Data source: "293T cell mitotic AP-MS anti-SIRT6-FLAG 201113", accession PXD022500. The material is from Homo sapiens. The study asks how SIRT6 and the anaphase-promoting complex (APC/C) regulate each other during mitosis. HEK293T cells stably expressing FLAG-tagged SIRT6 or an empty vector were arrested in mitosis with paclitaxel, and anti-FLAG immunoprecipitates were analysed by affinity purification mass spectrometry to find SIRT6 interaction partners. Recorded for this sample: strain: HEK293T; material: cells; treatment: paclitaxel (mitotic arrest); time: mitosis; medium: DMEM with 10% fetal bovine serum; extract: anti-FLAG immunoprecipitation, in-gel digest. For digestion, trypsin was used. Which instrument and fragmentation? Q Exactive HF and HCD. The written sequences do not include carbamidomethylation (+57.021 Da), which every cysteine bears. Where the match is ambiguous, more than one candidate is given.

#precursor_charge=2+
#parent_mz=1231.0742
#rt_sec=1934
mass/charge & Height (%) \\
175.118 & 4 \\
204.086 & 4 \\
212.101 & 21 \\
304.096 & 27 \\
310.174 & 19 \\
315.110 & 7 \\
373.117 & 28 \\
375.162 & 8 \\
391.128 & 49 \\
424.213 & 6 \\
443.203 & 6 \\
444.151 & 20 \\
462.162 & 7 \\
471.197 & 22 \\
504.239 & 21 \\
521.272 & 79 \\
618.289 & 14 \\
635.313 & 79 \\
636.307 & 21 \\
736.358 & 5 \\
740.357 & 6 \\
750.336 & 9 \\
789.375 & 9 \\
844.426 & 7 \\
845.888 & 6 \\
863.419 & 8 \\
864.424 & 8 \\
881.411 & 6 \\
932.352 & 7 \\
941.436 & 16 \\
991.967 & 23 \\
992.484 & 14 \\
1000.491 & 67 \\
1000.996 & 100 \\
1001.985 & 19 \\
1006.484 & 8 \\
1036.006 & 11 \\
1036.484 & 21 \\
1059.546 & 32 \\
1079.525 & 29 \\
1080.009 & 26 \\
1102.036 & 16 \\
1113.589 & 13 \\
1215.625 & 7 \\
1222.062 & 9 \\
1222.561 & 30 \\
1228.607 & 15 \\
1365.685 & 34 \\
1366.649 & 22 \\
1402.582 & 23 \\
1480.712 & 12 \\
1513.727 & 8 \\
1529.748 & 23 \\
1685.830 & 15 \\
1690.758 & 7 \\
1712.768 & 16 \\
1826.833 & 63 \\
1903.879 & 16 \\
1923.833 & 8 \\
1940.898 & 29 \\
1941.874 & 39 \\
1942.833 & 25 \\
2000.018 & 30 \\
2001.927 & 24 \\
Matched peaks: 310.174 -> y2 +YK | 424.213 -> y3 +N | 521.272 -> y4 +P | 635.313 -> y5 +N | 750.336 -> y6 +D | 863.419 -> y7 +I | 1059.546 -> y9 +PV | 1215.625 -> y10 +R | 2000.018 -> y17 | 1000.491 -> y17 2+ | 1036.006 -> y18 2+ +A | 1079.525 -> y19 2+ +S | 304.096 -> b2 +CE[+14.0157] | 391.128 -> b3 +S | 462.162 -> b4 +A | 932.352 -> b9 | 1402.582 -> b12 +WQR | 1826.833 -> b16 | 1940.898 -> b17 +N | 504.239 -> y4-NH3 | 618.289 -> y5-NH3 | 991.967 -> y17-NH3 2+ | 373.117 -> b3-H2O | 444.151 -> b4-H2O | 1923.833 -> b17-NH3 | 1222.062 -> precursor-H2O 2+ | 1222.561 -> precursor-NH3 2+ | 212.101 -> int. NP | 315.110 -> int. PGC | 471.197 -> int. PGCGV | 864.424 -> y7 iso1 | 1000.996 -> y17 2+ iso1
Suggested sequence: CE[+14.0157]SAPGCGVWQRPVIDNPNYK
How sure: 90%
PTMs: methylation on E2
Precursor mass error: +1.0 ppm
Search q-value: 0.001
Source protein: Calnexin (CANX, P27824)
Organism: Homo sapiens
Precursor neutral mass: 2460.134 Da
Order not shown by the fragments: C1-E2, P5-V9, W10-Q11, P13-V14, Y20-K21